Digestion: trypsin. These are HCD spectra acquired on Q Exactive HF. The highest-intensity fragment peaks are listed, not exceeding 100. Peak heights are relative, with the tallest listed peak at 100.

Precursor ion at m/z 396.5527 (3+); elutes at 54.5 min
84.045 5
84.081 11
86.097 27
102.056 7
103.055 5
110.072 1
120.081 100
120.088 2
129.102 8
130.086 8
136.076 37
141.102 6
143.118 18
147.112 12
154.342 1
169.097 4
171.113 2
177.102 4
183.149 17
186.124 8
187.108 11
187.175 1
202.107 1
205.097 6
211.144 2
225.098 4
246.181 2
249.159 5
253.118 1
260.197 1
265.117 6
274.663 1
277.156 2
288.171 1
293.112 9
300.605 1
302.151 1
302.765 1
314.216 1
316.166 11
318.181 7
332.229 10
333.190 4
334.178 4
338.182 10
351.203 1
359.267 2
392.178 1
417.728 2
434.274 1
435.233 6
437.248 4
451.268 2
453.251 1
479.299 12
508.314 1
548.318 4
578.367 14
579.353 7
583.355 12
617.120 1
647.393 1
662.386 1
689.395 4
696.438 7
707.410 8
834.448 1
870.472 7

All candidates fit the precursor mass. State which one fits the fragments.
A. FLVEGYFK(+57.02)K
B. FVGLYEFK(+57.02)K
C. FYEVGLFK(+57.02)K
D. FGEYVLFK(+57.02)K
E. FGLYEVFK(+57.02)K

E. Number of matched b and y ions: 3 for A, 3 for B, 3 for C, 4 for D and 8 for E.

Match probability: 90%
Fragment assignments: F immonium at 120.081; Y immonium at 136.076; L/I immonium at 86.097; int(GL-CO) at 143.118; y4 at 578.367; y3 at 479.299; y1 at 147.112; K-NH3 immonium at 84.081; y2 at 332.229; int(YE) at 293.112; y1-NH3 at 130.086; y5 at 707.410; y1-H2O at 129.102; b3 at 318.181; y6 at 870.472; E immonium at 102.056; int(YE-CO) at 265.117; b2 at 205.097; int(LY-CO) at 249.159; E-H2O immonium at 84.045; a2 at 177.102; int(FK(+57.02)) at 333.190; int(GLY) at 334.178; y5-H2O at 689.395; int(LY) at 277.156; int(GL) at 171.113